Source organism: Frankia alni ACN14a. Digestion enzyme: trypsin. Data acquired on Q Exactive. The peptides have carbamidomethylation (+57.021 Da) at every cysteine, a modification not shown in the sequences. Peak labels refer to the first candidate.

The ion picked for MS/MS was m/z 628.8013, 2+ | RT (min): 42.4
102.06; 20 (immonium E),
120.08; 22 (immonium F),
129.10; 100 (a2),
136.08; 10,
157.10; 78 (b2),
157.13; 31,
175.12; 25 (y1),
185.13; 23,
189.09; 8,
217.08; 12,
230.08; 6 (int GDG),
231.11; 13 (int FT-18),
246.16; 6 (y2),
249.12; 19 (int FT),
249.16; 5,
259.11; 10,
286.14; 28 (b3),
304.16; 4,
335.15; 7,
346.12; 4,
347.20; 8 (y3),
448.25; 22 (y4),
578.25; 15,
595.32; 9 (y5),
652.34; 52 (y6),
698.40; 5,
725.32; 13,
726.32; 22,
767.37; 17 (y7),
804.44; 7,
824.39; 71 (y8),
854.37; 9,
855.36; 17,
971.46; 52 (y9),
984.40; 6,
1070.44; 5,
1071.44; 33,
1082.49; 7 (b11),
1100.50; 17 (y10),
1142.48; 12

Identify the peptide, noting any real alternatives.
GVEFGDGFTTAR [99%]
Probable second peptide in the scan: LASEEFGWCR, charge 2, m/z 627.78; its peaks: b2 185.13, y2 335.15, y4 578.25, y5 725.32, y6 854.37, y8 1070.44